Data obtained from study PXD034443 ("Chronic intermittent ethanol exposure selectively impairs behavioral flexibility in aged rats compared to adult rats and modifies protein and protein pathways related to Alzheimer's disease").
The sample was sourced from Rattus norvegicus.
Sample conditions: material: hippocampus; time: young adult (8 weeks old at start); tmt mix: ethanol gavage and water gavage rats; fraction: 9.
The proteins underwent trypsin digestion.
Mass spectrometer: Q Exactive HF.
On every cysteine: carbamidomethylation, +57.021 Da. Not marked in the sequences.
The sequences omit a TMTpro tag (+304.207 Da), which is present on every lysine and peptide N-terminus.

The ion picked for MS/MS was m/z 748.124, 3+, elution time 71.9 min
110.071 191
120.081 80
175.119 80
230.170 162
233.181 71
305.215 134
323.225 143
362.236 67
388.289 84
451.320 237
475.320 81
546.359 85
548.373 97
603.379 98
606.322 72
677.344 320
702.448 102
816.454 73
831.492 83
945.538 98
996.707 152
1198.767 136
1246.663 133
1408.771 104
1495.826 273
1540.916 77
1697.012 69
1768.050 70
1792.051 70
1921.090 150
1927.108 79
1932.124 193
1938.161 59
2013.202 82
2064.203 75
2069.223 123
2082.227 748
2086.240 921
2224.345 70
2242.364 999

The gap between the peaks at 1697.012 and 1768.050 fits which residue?
A gap of 71.038 fits alanine (A), residue mass 71.037.

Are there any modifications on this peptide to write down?
Nope.

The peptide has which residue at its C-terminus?
K, that is, lysine.

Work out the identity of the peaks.
y1 +K 451.320
y3 +LK 996.707
y5 +SD 1198.767
y8 +ENV 1540.916
y10 +GV 1697.012
y11 +A 1768.050
b1 +G 362.236
b2 +L 475.320
b3 +A 546.359
b4 +G 603.379
b5 +V 702.448
b6 +E 831.492
b7 +N 945.538
b10 +VSD 1246.663
b12 +LK 1792.051
precursor 2242.364
cleaved tag 305.215

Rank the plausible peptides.
GLAGVENVSDLKK
Estimated confidence: confident, 99%

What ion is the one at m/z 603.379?
The ion b4 accounts for m/z 603.379: the first 4 residues (GLAG), charge 1+.

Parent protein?
Glycogen phosphorylase, muscle form (Pygm, P09812), residues 18 to 30.